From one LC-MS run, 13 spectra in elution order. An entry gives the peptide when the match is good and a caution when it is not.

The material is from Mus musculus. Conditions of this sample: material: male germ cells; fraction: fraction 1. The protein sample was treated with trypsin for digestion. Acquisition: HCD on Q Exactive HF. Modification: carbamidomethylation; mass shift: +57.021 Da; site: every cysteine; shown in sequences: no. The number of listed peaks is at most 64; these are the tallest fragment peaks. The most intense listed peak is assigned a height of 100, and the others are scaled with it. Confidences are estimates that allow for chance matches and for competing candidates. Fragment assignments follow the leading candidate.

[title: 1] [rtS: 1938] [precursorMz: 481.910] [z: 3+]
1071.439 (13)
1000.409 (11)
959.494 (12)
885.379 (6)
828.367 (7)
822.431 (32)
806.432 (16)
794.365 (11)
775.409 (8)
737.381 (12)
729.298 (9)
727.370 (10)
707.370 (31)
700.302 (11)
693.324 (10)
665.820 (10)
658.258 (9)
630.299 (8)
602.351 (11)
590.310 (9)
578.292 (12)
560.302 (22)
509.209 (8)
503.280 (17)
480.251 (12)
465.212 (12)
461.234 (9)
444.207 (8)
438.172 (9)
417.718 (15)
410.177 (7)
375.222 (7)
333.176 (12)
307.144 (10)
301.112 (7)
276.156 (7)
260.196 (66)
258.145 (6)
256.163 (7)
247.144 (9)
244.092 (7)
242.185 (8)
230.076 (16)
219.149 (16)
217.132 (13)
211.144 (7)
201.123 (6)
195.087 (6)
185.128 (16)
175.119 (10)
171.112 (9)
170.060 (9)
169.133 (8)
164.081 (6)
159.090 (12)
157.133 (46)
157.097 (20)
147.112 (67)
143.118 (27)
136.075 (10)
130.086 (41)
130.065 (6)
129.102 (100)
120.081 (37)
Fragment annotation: 147.112 y1 +K | 260.196 y2 +L | 375.222 y3 +D | 503.280 y5 +GA | 602.351 y6 +V | 822.431 y8 +GY | 959.494 y9 +H | 480.251 y9(2+) | 630.299 y12(2+) +N[Deamidated]NA | 665.820 y13(2+) +A | 185.128 b2 +LA | 129.102 y1-H2O | 130.086 y1-NH3 | 242.185 y2-H2O | 157.133 a2 | 244.092 int. GAD | 301.112 int. AN[Deamidated]N | 438.172 int. N[Deamidated]NAH | 136.075 immonium Y
Top candidate: LAN[Deamidated]NAHGYVGADLK
Probability correct: 50%
Next best: LANN[Deamidated]AHGYVGADLK [45%]
Localization is not certain.
Source protein: ATPase family gene 2 protein homolog A (Afg2a, Q3UMC0)
Measured neutral mass: 1442.708 Da

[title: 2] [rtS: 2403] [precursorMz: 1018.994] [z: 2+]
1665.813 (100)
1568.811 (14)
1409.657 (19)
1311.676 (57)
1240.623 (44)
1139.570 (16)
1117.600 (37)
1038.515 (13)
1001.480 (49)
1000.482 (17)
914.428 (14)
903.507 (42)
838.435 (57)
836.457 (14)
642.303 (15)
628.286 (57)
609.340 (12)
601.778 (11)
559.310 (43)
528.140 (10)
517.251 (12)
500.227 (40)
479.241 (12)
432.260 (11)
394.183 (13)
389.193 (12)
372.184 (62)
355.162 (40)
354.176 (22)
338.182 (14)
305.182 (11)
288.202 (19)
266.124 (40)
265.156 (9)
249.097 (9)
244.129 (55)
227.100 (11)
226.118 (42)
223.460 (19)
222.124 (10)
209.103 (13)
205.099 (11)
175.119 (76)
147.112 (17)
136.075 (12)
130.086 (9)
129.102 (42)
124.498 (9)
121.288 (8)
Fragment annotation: 175.119 y1 +R | 338.182 y2 +Y | 609.340 y5 +ASL | 836.457 y7 +QV | 1038.515 y9 +SN[Deamidated] | 1139.570 y10 +T | 1240.623 y11 +T | 1311.676 y12 +A | 1665.813 y15 +PEQ | 244.129 b2 +DK | 372.184 b3 +Q | 226.118 b2-H2O | 227.100 b2-NH3 | 354.176 b3-H2O | 355.162 b3-NH3 | 136.075 immonium Y
Top candidate: DKQPEQATTSN[Deamidated]QVASLYR
Probability correct: 98%
Theoretical neutral mass: 2035.9811 Da
Source protein: DNA ligase 1 (Lig1, P37913)
Measured neutral mass: 2035.973 Da

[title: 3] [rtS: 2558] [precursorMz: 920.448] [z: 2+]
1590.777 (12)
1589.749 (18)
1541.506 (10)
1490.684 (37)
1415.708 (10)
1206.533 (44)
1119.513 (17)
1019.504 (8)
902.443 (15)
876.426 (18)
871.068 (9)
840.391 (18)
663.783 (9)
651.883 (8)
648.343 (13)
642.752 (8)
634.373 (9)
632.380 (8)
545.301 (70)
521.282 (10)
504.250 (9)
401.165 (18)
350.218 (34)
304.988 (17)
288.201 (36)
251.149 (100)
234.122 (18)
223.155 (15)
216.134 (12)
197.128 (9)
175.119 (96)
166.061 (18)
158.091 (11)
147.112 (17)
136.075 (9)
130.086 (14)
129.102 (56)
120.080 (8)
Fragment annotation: 175.119 y1 +R | 288.201 y2 +L | 545.301 y4 +QE | 1119.513 y9 | 1206.533 y10 +S | 1490.684 y13 +GNI | 1589.749 y14 +V | 251.149 b2 +LH | 350.218 b3 +V | 521.282 b5 +GN | 634.373 b6 +I | 158.091 y1-NH3 | 504.250 b5-NH3 | 223.155 a2
Top candidate: LHVGNISPTCTN[Deamidated]QELR
Probability correct: 98%
Theoretical neutral mass: 1838.8945 Da
Measured neutral mass: 1838.881 Da

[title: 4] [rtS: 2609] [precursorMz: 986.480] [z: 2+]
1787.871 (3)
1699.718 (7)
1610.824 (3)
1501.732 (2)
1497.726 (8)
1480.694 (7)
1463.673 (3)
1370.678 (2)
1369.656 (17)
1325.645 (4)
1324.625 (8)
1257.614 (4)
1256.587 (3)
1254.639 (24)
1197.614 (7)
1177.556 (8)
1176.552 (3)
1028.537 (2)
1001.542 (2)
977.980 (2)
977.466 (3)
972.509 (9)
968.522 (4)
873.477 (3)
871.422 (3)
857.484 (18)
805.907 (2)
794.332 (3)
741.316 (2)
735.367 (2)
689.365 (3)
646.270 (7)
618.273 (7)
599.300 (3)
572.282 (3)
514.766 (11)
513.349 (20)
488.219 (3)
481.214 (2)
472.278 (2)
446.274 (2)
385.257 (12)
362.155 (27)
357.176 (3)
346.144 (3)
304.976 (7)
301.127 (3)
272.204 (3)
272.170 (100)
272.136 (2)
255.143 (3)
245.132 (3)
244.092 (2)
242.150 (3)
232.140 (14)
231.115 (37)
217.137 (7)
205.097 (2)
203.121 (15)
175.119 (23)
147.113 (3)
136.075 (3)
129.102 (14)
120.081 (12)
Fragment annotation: 175.119 y1 +R | 385.257 y3 +PL | 513.349 y4 +K | 857.484 y8 | 972.509 y9 +N[Deamidated] | 1197.614 y11 +PQ | 1254.639 y12 +G | 1369.656 y13 +D | 1497.726 y14 +Q | 805.907 y15(2+) +I | 871.422 y16(2+) +M | 231.115 b2 +MV | 362.155 b3 +M | 1480.694 y14-NH3 | 203.121 a2 | 217.137 int. MI-CO | 242.150 int. IQ | 244.092 int. QD | 245.132 int. MI | 357.176 int. IQD | 488.219 int. MIQD
Top candidate: MVMIQDGPQN[Deamidated]TGADKPLR
Probability correct: 98%
Theoretical neutral mass: 1970.9554 Da
Source protein: Far upstream element-binding protein 1 (Fubp1, Q91WJ8)
Measured neutral mass: 1970.945 Da

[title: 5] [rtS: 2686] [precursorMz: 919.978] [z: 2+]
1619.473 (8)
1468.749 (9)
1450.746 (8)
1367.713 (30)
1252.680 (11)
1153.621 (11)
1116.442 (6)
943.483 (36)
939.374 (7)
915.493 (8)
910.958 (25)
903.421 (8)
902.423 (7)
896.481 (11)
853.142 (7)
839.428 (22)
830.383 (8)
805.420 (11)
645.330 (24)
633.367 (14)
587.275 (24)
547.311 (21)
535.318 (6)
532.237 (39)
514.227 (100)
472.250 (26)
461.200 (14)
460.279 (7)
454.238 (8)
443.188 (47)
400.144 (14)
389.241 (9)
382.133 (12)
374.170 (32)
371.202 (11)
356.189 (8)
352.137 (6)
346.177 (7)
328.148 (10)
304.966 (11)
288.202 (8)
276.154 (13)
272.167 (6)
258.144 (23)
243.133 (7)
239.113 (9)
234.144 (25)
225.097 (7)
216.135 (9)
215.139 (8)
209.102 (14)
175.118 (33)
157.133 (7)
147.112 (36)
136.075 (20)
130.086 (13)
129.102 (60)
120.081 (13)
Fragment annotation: 147.112 y1 +K | 234.144 y2 +S | 371.202 y3 +H | 472.250 y4 +T | 587.275 y5 +D | 896.481 y8 +PLV | 943.483 b8 | 1153.621 b10 +PL | 1252.680 b11 +V | 1367.713 b12 +D | 1468.749 b13 +T | 129.102 y1-H2O | 130.086 y1-NH3 | 216.135 y2-H2O | 454.238 y4-H2O | 1450.746 b13-H2O | 915.493 a8
Top candidate: RETNLESLPLVDTHSK
Probability correct: 90%
Theoretical neutral mass: 1837.9534 Da
Source protein: Vimentin (Vim, P20152)
Measured neutral mass: 1837.941 Da
Cleavage: one end was not made by the enzyme

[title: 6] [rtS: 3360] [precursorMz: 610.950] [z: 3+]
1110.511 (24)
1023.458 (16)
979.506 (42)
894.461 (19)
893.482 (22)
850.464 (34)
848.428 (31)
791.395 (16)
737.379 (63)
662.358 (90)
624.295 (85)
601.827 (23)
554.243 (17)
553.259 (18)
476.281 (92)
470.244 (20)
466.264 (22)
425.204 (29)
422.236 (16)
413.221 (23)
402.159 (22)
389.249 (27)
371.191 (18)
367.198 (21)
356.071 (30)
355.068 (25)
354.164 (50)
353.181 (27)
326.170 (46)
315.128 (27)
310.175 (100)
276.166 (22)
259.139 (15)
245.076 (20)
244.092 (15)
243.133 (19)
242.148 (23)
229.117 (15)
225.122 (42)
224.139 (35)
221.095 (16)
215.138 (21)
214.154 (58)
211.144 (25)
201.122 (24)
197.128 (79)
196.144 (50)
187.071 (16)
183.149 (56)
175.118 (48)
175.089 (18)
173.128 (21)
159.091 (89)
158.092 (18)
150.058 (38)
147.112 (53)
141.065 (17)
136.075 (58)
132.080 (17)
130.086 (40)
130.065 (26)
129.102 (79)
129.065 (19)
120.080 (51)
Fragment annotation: 175.118 y1 +R | 276.166 y2 +T | 389.249 y3 +L | 476.281 y4 +S | 662.358 y5 +W | 791.395 y6 +E | 848.428 y7 +G | 554.243 b5 | 158.092 y1-NH3 | 259.139 y2-NH3 | 175.089 a2 | 159.091 immonium W
Top candidate: MAN[Deamidated]HVLDNSGEWSLTR
Probability correct: 50%
Next best: MANHVLDN[Deamidated]SGEWSLTR [40%]
Localization is not certain.
Source protein: Dephospho-CoA kinase domain-containing protein (Dcakd, Q8BHC4)
Measured neutral mass: 1829.828 Da

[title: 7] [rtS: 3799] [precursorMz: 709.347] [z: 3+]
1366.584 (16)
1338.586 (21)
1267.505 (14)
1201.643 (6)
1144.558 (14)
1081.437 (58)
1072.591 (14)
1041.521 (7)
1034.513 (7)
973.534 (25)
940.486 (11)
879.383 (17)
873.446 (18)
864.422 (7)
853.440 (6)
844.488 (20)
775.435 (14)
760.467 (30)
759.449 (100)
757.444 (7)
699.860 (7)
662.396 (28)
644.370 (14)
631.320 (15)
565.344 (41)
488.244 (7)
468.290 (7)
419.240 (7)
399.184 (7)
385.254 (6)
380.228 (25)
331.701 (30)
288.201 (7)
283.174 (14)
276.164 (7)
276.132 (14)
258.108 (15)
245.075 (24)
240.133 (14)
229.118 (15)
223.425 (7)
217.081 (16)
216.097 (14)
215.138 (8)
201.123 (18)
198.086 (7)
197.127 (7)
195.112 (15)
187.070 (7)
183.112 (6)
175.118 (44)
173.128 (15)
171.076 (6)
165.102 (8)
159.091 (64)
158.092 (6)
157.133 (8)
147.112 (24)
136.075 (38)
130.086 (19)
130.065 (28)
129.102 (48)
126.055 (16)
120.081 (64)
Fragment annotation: 175.118 y1 +R | 468.290 y4 +PPV | 565.344 y5 +P | 283.174 y5(2+) | 662.396 y6 +P | 331.701 y6(2+) | 759.449 y7 +P | 380.228 y7(2+) | 879.383 b7 | 1081.437 b9 +SD | 1366.584 b11 +WV | 158.092 y1-NH3 | 1338.586 a11 | 195.112 int. PP | 197.127 int. VP | 201.123 int. DL-CO | 217.081 int. TD | 229.118 int. DL | 136.075 immonium Y | 159.091 immonium W
Top candidate: DRDLYTDSDWVPPPPPVR isolated at M+1
Probability correct: 90%
Theoretical neutral mass: 2124.0276 Da
Source protein: RNA-binding protein 15 (Rbm15, Q0VBL3)
Measured neutral mass: 2125.019 Da (M+1 peak)

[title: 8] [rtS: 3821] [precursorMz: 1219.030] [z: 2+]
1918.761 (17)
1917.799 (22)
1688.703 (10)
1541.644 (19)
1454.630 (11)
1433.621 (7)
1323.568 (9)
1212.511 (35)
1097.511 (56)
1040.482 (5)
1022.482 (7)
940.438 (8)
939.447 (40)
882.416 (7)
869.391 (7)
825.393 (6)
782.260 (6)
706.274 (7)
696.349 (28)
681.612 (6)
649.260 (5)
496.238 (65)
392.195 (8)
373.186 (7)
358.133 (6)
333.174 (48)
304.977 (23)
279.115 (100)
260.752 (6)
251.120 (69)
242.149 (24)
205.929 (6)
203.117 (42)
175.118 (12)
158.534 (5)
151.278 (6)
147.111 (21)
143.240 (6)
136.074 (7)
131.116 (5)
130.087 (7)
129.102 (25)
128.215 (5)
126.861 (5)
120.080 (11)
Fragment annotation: 147.111 y1 +K | 333.174 y3 +GE | 496.238 y4 +Y | 696.349 y6 +SI | 825.393 y7 +E | 882.416 y8 +G | 939.447 y9 +G | 1040.482 y10 +T | 1097.511 y11 +G | 1454.630 y14 +NQN[Deamidated] | 1541.644 y15 +S | 1917.799 y19 | 279.115 b2 +FM | 392.195 b3 +I | 129.102 y1-H2O | 130.087 y1-NH3 | 1022.482 y10-H2O | 1323.568 y13-NH3 | 251.120 a2 | 242.149 int. IQ | 358.133 int. NQN[Deamidated] | 373.186 int. MIQ | 120.080 immonium F | 136.074 immonium Y
Top candidate: FMIQGGDFSNQN[Deamidated]GTGGESIYGEK
Probability correct: 99%
Theoretical neutral mass: 2436.0540 Da
Source protein: Peptidyl-prolyl cis-trans isomerase D (Ppid, Q9CR16)
Measured neutral mass: 2436.045 Da

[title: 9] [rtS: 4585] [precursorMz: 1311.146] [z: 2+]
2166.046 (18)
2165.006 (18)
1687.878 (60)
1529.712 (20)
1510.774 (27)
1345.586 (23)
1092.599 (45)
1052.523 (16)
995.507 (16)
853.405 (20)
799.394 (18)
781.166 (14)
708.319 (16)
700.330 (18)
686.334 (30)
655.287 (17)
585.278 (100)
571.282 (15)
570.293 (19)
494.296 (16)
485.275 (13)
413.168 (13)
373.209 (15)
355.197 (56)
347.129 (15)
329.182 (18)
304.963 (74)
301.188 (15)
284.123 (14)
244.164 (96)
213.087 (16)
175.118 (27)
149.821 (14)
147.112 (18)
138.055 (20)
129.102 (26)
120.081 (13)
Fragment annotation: 147.112 y1 +K | 244.164 y2 +P | 373.209 y3 +E | 585.278 y5 +PD | 686.334 y6 +T | 1092.599 y10 | 1510.774 y14 | 329.182 b4 | 1345.586 b13 | 1529.712 b15 +IA | 129.102 y1-H2O | 355.197 y3-H2O | 301.188 a4 | 213.087 int. PD | 284.123 int. PGE | 413.168 int. PGEE
Top candidate: GTGLQPGEEELPDIAPPLVTPDEPK plus a sodium ion in place of a proton (+21.982 Da), site not determined
Probability correct: 40%
Measured neutral mass: 2620.277 Da

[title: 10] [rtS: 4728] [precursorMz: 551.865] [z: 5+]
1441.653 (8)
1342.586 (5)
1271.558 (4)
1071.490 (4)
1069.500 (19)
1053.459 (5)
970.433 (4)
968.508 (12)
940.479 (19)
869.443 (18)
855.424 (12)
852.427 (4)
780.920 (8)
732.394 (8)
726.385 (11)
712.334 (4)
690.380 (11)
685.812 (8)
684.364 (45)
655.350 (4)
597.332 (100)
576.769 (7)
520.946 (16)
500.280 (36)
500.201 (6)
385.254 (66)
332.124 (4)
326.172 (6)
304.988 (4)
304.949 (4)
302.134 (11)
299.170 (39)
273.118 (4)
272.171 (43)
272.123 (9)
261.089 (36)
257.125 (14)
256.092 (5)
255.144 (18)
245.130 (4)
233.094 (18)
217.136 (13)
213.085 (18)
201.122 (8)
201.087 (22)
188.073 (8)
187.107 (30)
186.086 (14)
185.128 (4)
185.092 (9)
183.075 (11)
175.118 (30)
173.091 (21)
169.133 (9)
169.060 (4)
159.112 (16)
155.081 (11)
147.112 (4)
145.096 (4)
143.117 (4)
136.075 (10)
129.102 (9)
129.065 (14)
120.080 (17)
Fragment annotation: 175.118 y1 +R | 272.171 y2 +P | 385.254 y3 +L | 500.280 y4 +D | 597.332 y5 +P | 299.170 y5(2+) | 684.364 y6 +S | 869.443 y8 +GQ | 940.479 y9 +A | 187.107 b2 +VS | 302.134 b3 +D | 1069.500 b10 | 685.812 b13(2+) +TAE | 1441.653 b14 +A | 255.144 y2-NH3 | 500.201 b5-H2O | 576.769 b11-H2O(2+) | 159.112 a2 | 129.065 int. AG | 145.096 int. AT-CO | 155.081 int. AT-H2O | 173.091 int. AT | 183.075 int. AE-H2O | 185.092 int. SP | 185.128 int. LA | 186.086 int. GQ | 201.087 int. AE | 201.122 int. TV | 213.085 int. PD | 217.136 int. LM-CO | 233.094 int. ME-CO | 245.130 int. LM | 257.125 int. AGQ | 261.089 int. ME | 272.123 int. AEA | 273.118 int. GQS | 326.172 int. PDL | 332.124 int. MEA
Top candidate: VSDDTVMHLATAEALMEAGQSPDLPR isolated at M+1
Probability correct: 99%
Theoretical neutral mass: 2753.3000 Da
Source protein: ADP-ribosylhydrolase ARH1 (Adprh, P54923)
Measured neutral mass: 2754.289 Da (M+1 peak)

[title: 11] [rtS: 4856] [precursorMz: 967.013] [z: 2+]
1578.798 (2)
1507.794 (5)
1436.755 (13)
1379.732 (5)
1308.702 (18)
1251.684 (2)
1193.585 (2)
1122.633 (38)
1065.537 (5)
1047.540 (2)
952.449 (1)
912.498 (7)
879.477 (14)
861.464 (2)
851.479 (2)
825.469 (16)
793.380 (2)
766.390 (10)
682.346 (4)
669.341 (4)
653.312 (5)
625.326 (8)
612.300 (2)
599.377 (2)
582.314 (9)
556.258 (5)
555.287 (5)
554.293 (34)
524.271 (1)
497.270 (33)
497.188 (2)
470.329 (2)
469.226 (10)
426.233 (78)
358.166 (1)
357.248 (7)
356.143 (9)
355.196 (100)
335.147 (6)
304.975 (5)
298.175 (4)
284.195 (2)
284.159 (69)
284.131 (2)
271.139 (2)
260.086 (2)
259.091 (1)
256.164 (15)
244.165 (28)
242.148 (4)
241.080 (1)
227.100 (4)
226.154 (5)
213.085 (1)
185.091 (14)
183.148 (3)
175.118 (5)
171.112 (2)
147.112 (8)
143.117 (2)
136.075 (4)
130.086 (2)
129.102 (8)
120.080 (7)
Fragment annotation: none
Top candidate: no reliable match
Measured neutral mass: 1932.011 Da

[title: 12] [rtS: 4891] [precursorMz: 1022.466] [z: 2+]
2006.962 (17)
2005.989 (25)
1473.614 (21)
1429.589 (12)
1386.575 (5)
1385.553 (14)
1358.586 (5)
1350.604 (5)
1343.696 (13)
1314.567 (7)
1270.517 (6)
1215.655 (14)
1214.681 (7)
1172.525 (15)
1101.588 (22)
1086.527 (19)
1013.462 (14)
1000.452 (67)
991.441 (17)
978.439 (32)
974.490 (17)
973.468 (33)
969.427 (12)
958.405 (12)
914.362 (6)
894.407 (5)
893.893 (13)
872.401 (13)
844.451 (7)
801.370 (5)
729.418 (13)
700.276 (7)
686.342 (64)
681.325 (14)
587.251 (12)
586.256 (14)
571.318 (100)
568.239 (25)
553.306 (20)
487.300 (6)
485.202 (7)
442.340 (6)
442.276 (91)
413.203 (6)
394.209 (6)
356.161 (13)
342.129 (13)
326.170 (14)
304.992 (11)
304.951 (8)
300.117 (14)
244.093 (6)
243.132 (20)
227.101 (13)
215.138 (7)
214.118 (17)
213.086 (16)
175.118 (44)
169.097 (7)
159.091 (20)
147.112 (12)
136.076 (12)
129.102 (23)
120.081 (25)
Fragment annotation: 175.118 y1 +R | 442.276 y4 +PLG | 571.318 y5 +E | 686.342 y6 +D | 801.370 y7 +D | 872.401 y8 +A | 1086.527 y10 +IT | 1386.575 y12 +FD[Cation:Ca] | 214.118 b2 +VN | 1172.525 b10 | 1358.586 b12 +AD | 1473.614 b13 +D | 553.306 y5-H2O | 394.209 b4-H2O | 1013.462 prec-H2O(2+) | 215.138 int. IT | 227.101 int. EP | 342.129 int. DEP | 120.081 immonium F
Top candidate: VNPTVFFDITADDEPLGR with a calcium ion in place of two protons (+37.947 Da) (unlocalised)
Probability correct: 90%
Source protein: Peptidyl-prolyl cis-trans isomerase A (Ppia, P17742)
Measured neutral mass: 2042.917 Da

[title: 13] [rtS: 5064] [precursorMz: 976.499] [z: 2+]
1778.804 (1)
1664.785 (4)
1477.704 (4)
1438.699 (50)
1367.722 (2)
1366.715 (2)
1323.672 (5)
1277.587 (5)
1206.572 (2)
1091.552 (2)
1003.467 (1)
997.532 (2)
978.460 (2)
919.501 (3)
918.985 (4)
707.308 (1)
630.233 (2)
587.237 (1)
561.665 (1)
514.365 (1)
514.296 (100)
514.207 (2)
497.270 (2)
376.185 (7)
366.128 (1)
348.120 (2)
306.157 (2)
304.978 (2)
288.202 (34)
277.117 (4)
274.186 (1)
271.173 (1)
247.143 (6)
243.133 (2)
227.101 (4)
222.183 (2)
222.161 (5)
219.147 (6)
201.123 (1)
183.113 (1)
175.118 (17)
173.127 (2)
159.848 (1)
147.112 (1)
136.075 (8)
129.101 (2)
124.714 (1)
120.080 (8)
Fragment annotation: 175.118 y1 +R | 288.202 y2 +L | 514.296 y4 +PE | 997.532 y9 | 918.985 y16(2+) | 366.128 b3 +DSY | 630.233 b5 +IE[Cation:Na] | 1323.672 b12 | 1438.699 b13 +D | 1664.785 b15 +PE | 271.173 y2-NH3 | 497.270 y4-NH3 | 348.120 b3-H2O | 227.101 int. PE | 243.133 int. EL | 136.075 immonium Y
Top candidate: DSYIEVLLPLGTDPELR, carrying a sodium ion in place of a proton (+21.982 Da) at an undetermined site
Probability correct: 90%
Measured neutral mass: 1950.983 Da